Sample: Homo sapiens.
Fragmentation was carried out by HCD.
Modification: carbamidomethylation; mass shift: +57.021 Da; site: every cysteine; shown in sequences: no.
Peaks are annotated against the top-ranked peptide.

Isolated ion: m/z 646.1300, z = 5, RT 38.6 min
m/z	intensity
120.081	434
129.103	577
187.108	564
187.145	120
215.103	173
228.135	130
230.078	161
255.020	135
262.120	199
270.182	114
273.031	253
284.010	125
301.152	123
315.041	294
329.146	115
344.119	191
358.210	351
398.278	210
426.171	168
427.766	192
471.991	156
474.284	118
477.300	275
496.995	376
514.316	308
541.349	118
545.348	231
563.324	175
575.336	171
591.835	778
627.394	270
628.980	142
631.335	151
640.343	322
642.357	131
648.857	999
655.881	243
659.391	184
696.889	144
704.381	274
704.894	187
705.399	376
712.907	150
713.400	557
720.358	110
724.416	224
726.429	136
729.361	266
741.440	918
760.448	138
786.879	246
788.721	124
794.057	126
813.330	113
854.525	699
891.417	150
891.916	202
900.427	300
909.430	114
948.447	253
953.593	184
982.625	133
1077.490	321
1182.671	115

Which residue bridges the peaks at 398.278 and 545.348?
Delta = 147.070; match: phenylalanine (F) (residue mass 147.068).

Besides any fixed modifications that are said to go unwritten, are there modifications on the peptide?
Yes, it is modified: deamidation on N16.

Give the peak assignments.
[(358.210, "y3"), (514.316, "y4"), (627.394, "y5"), (741.440, "y6"), (854.525, "y7"), (427.766, "y7^2+"), (953.593, "y8"), (477.300, "y8^2+"), (563.324, "y10^2+"), (1182.671, "y11"), (591.835, "y11^2+"), (648.857, "y12^2+"), (705.399, "y13^2+"), (794.057, "y24^3+"), (398.278, "b4"), (545.348, "b5"), (659.391, "b6"), (729.361, "b15^2+"), (786.879, "b16^2+"), (909.430, "b19^2+"), (129.103, "y1-H2O"), (724.416, "y6-NH3"), (640.343, "y12-NH3^2+"), (696.889, "y13-NH3^2+"), (642.357, "b6-NH3"), (720.358, "b15-H2O^2+"), (900.427, "b19-H2O^2+"), (187.108, "int DV-CO"), (215.103, "int DV"), (228.135, "int LN"), (230.078, "int GGD"), (262.120, "int FN"), (270.182, "int IGV"), (329.146, "int GGDV"), (344.119, "int NGGD"), (120.081, "immonium F")]

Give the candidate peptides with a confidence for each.
KIGVFNTSGGSHSGQN(+0.98)SGTLNGGDVINLRPNK
Est. probability: 0.90
Runners-up: KIGVFNTSGGSHSGQ(+0.98)NSGTLNGGDVINLRPNK (confidence 0.10)

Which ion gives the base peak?
What appears at m/z 648.857 is y12^2+, namely the last 12 residues (NGGDVINLRPNK), charge 2+.

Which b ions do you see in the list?
b4, b5, b6, b15, b16 and b19.

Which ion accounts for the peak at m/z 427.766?
At m/z 427.766: y7^2+, corresponding to the last 7 residues (INLRPNK), charge 2+.